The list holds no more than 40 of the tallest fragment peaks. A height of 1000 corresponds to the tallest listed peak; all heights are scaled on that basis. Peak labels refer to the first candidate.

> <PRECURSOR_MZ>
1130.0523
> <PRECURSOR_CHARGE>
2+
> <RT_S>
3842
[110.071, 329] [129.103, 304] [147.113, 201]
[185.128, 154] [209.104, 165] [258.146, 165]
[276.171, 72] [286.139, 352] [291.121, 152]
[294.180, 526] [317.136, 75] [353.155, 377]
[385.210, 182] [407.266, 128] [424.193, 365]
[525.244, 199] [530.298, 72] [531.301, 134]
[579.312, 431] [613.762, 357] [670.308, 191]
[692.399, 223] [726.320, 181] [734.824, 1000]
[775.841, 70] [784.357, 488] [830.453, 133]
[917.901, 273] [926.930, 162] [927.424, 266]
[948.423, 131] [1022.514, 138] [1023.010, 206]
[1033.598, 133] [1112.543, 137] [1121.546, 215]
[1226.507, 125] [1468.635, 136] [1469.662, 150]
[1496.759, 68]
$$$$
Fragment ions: {"147.113": "y1", "294.180": "y2", "407.266": "y3", "579.312": "y4", "692.399": "y5", "1033.598": "y8", "1496.759": "y12", "1022.514": "y17^2+", "353.155": "b3", "424.193": "b4", "525.244": "b5", "948.423": "b9", "1226.507": "b11", "613.762": "b11^2+", "670.308": "b12^2+", "1468.635": "b13", "734.824": "b13^2+", "784.357": "b14^2+", "926.930": "b16^2+", "129.103": "y1-H2O", "276.171": "y2-H2O", "726.320": "b13-NH3^2+", "775.841": "b14-NH3^2+", "1121.546": "prec-NH3^2+", "209.104": "int HA", "258.146": "int ID[+57.0215]-CO", "286.139": "int ID[+57.0215]", "385.210": "int VID[+57.0215]", "110.071": "Imm-H", "927.424": "b16^2+ 13C", "1023.010": "y17^2+ 13C"}
Call: NTHATTHNAYDLEVID[+57.0215]IFK, 90%
Molecular formula: C100H151N27O33 | Bonds covered: 14 of 18 | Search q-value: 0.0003 | Protein match: Poly [ADP-ribose] polymerase 1 (PARP1, P09874) | Location: 820-838 | Residues the ladder does not order: N1-T2, T6-H7, N8-A9, Y10-D11

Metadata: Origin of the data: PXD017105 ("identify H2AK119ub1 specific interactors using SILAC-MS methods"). The sample is from Homo sapiens. Sample details: strain: HEK293T; material: nuclear extract pull-down; extract: mononucleosome pull-down, in-gel digest; bait: H2AK119ub1 mononucleosome and unmodified H2A mononucleosome mixed. The sample was digested using trypsin. The instrument was Q Exactive, and the fragmentation method was HCD.